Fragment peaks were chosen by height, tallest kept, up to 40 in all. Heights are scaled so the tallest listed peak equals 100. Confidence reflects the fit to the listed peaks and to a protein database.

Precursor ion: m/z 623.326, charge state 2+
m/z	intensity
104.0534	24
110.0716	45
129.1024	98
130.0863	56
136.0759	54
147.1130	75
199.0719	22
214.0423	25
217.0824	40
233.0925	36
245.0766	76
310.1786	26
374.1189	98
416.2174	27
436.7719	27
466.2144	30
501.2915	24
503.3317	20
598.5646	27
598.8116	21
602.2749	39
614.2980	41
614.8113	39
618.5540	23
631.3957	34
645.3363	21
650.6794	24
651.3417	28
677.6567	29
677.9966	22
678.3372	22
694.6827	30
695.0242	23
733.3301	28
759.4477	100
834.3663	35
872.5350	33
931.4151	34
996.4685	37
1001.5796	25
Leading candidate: DEEIQQLRSK, 99%
PTMs: none; Elemental formula: C51H88N16O20; Share of listed intensity explained: 49%; Bond coverage: 6 of 9; Protein match: Unconventional myosin-XVIIIa (Myo18a, Q9JMH9); Organism: Mus musculus; Observed mass: 1244.637 Da
Interpreted peaks: 147.11 y1 | 503.33 y4 | 631.40 y5 | 759.45 y6 | 872.54 y7 | 436.77 y7²⁺ | 1001.58 y8 | 501.29 y8²⁺ | 245.08 b2 | 374.12 b3 | 129.10 y1-H2O | 130.09 y1-NH3 | 217.08 a2 | 614.81 p-NH3²⁺

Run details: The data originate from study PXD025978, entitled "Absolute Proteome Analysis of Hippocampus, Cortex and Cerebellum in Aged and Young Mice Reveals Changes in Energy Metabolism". The biological material was derived from Mus musculus. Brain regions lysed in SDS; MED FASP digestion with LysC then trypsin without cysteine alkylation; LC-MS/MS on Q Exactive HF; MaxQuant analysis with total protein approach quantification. The protein sample was treated with trypsin for digestion. Fragmentation was carried out by HCD, with Q Exactive HF as the instrument.